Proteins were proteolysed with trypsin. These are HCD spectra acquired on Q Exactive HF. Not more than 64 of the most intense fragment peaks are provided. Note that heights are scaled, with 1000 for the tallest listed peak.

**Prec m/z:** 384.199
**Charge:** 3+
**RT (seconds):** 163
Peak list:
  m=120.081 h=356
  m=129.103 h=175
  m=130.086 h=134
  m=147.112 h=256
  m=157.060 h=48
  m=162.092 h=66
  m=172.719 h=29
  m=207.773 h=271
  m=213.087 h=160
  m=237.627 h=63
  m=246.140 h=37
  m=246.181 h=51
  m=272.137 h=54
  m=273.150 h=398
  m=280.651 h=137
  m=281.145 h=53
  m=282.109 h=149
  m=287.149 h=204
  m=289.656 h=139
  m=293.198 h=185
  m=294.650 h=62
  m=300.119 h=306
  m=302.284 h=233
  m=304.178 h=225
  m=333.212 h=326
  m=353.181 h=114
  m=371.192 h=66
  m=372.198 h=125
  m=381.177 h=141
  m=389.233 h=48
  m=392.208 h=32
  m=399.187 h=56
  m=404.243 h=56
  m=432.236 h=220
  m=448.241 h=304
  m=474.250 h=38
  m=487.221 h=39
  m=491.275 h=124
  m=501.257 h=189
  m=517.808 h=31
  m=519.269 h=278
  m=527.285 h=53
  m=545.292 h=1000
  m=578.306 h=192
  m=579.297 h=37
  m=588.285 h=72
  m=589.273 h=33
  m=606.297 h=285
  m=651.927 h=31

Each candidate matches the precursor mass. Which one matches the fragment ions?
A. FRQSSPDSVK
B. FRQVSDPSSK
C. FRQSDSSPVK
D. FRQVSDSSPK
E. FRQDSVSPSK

Candidate A. For the b and y ions, the match counts are 10 for A, 3 for B, 5 for C, 3 for D and 3 for E.

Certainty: secure, 99%
Explained peaks: 147.112: y_1, 246.181: y_2, 333.212: y_3, 448.241: y_4, 545.292: y_5, 273.150: y_5^2+, 304.178: b_2, 432.236: b_3, 519.269: b_4, 606.297: b_5, 129.103: y_1-H2O, 130.086: y_1-NH3, 527.285: y_5-H2O, 287.149: b_2-NH3, 501.257: b_4-H2O, 588.285: b_5-H2O, 589.273: b_5-NH3, 294.650: b_5-H2O^2+, 404.243: a_3, 491.275: a_4, 578.306: a_5, 213.087: int. PD, 282.109: int. SPD-H2O, 300.119: int. SPD, 372.198: int. RQS, 399.187: int. PDSV, 120.081: imm(F)